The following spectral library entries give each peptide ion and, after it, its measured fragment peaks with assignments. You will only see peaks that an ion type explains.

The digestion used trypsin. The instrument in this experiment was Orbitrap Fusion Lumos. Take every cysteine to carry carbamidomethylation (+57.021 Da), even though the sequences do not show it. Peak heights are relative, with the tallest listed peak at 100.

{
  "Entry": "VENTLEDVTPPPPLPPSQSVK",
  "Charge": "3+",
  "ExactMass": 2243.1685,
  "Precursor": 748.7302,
  "productMz": [195.112, 201.123, 229.119, 426.197, 444.211, 502.303, 645.357, 742.411, 801.367, 855.487, 952.545, 1049.599, 1146.648, 1243.708],
  "i": [4, 4, 5, 5, 4, 5, 10, 92, 6, 5, 27, 100, 33, 21],
  "annotation": ["internal PP", "a2", "b2", "b4-H2O", "b4", "internal PPPPL", "y6", "y7", "b7", "y8", "y9", "y10", "y11", "y12"]
}
Confidence in the match: secure, 99%

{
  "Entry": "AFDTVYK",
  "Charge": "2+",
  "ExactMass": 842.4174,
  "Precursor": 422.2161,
  "productMz": [120.080, 129.102, 130.086, 136.075, 147.112, 173.128, 189.086, 191.117, 199.071, 201.123, 217.081, 219.112, 235.109, 263.102, 292.165, 298.139, 310.176, 316.151, 346.140, 364.150, 409.244, 510.293, 607.309, 608.299, 625.319, 772.384],
  "i": [100, 15, 7, 12, 21, 4, 2, 69, 5, 4, 11, 8, 3, 8, 7, 30, 64, 12, 8, 9, 10, 17, 5, 3, 44, 11],
  "annotation": ["imm(F)", "y1-H2O", "y1-NH3", "imm(Y)", "y1", "internal TV-CO", "internal DT-CO", "a2", "internal DT-H2O", "internal TV", "internal DT", "b2", "internal FD-CO", "internal FD", "y2-H2O", "internal DTV-H2O", "y2", "internal DTV", "internal FDT-H2O", "internal FDT", "y3", "y4", "y5-H2O", "y5-NH3", "y5", "y6"]
}
Confidence in the match: secure, 99%

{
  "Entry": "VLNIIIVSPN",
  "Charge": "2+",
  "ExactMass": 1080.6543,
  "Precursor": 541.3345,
  "productMz": [133.061, 157.097, 185.092, 185.165, 199.180, 200.139, 213.087, 213.160, 227.175, 228.134, 230.114, 300.192, 317.146, 326.244, 327.203, 341.219, 412.293, 440.288, 454.303, 525.377, 529.300, 536.344, 553.371, 666.455],
  "i": [8, 7, 8, 15, 5, 9, 11, 14, 7, 17, 100, 3, 31, 4, 34, 26, 12, 28, 12, 4, 4, 6, 14, 5],
  "annotation": ["y1", "internal SP-CO", "internal SP", "a2", "internal II-CO", "internal LN-CO", "y2-NH3", "b2", "internal II", "internal LN", "y2", "internal IVS", "y3", "internal IIV", "b3", "internal LNI", "a4", "b4", "internal LNII", "a5", "y5", "b5-NH3", "b5", "b6"]
}
Confidence in the match: secure, 99%